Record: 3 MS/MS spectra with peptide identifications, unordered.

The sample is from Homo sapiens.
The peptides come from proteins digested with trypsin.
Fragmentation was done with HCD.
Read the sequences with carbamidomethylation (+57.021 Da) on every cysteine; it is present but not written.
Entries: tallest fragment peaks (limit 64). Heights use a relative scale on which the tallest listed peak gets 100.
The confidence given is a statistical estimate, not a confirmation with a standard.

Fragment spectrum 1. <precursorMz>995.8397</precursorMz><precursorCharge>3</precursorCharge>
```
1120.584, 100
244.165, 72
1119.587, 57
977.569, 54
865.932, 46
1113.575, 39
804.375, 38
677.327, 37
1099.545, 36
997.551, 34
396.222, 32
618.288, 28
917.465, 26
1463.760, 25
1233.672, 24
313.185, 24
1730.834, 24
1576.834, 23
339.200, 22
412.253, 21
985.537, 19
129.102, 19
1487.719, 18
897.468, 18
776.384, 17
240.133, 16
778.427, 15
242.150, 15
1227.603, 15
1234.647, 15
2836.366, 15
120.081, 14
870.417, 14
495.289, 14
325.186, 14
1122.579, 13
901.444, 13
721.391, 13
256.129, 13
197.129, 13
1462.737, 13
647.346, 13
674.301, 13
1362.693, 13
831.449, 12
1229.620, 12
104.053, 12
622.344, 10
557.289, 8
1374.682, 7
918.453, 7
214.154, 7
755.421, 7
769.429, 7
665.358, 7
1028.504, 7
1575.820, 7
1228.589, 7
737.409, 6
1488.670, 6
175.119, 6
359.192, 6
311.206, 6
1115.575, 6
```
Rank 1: (+43.01)-LPAAVSTLQEMAPGTTFNPVIGDSSVDPK - good
Modified residues: carbamylation on the N-terminus
Molecular formula: C130H209N33O45S
Explained intensity: 39%
Precursor neutral mass: 2984.497 Da
Fragment assignments:
| m/z | ion |
|---|---|
| 104.053 | imm M |
| 120.081 | imm F |
| 129.102 | a1 |
| 240.133 | int(PAA) |
| 242.150 | int(AAV) |
| 244.165 | y2 |
| 256.129 | int(PGT) |
| 325.186 | b3 |
| 339.200 | int(PAAV) |
| 359.192 | y3 |
| 396.222 | b4 |
| 495.289 | b5 |
| 557.289 | y11²⁺ |
| 618.288 | int(PGTTFN) |
| 665.358 | b7-H2O |
| 804.375 | y8 |
| 865.932 | y17²⁺ |
| 901.444 | y18²⁺ |
| 917.465 | y9 |
| 1113.575 | y11 |
| 1227.603 | y12 |
| 1374.682 | y13 |
| 1730.834 | y17 |

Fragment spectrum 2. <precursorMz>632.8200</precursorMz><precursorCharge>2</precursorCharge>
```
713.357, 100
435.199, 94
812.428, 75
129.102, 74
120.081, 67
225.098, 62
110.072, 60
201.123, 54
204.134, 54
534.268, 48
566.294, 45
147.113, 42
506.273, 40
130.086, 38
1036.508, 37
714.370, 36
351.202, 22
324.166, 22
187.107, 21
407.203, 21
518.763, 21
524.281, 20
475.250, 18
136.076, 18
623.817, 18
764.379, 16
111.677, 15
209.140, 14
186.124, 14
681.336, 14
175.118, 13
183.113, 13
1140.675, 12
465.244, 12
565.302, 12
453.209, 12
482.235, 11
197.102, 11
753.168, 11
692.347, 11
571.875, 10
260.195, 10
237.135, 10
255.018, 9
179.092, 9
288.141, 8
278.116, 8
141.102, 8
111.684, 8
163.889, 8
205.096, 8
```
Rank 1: Q(+0.98)VSHVFTNFGK - firm
Modified residues: deamidation on Q1
Molecular formula: C58H85N15O17
Explained intensity: 74%
Precursor neutral mass: 1263.625 Da
Fragment assignments:
| m/z | ion |
|---|---|
| 110.072 | imm H |
| 120.081 | imm F |
| 129.102 | y1-H2O |
| 130.086 | y1-NH3 |
| 147.113 | y1 |
| 186.124 | y2-H2O |
| 187.107 | y2-NH3 |
| 197.102 | int(SH-CO) |
| 201.123 | a2 |
| 204.134 | y2 |
| 205.096 | int(FG) |
| 209.140 | int(HV-CO) |
| 225.098 | int(SH) |
| 237.135 | int(HV) |
| 324.166 | int(VSH) |
| 351.202 | y3 |
| 435.199 | b4-H2O |
| 453.209 | b4 |
| 465.244 | y4 |
| 475.250 | y8²⁺ |
| 518.763 | y9²⁺ |
| 534.268 | b5-H2O |
| 566.294 | y5 |
| 623.817 | prec-H2O²⁺ |
| 681.336 | b6-H2O |
| 713.357 | y6 |
| 812.428 | y7 |

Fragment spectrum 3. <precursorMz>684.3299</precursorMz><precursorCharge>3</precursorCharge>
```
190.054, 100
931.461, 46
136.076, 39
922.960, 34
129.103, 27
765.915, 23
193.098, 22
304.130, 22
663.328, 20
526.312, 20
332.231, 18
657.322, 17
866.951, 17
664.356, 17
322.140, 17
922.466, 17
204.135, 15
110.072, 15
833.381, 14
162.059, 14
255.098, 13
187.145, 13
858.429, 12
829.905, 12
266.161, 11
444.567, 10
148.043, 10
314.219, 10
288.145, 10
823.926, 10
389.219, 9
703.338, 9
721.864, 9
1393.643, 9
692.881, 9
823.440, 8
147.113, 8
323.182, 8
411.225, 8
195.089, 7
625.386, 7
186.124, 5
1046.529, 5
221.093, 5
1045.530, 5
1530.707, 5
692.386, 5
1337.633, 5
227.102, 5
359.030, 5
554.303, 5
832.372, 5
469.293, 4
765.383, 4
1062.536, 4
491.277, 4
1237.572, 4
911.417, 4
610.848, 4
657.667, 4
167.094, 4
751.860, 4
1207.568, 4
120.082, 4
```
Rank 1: (+42.01)-M(+15.99)ESDFYLRYYVGHKGK - firm
Modified residues: acetylation on the N-terminus and oxidation on M1
Molecular formula: C94H135N23O27S
Explained intensity: 61%
Precursor neutral mass: 2049.968 Da
Fragment assignments:
| m/z | ion |
|---|---|
| 110.072 | imm H |
| 120.082 | imm F |
| 129.103 | y1-H2O |
| 136.076 | imm Y |
| 147.113 | y1 |
| 162.059 | a1 |
| 167.094 | int(GH-CO) |
| 186.124 | y2-H2O |
| 190.054 | b1 |
| 195.089 | int(GH) |
| 204.135 | y2 |
| 255.098 | b2-CH4SO |
| 266.161 | int(HK) |
| 314.219 | y3-H2O |
| 323.182 | int(GHK) |
| 332.231 | y3 |
| 469.293 | y4 |
| 526.312 | y5 |
| 554.303 | y9²⁺ |
| 610.848 | y10²⁺ |
| 625.386 | y6 |
| 692.386 | y11²⁺ |
| 765.915 | y12²⁺ |
| 823.440 | y13²⁺ |
| 858.429 | y14-NH3²⁺ |
| 866.951 | y14²⁺ |
| 922.466 | y15-H2O²⁺ |
| 922.960 | y15-NH3²⁺ |
| 931.461 | y15²⁺ |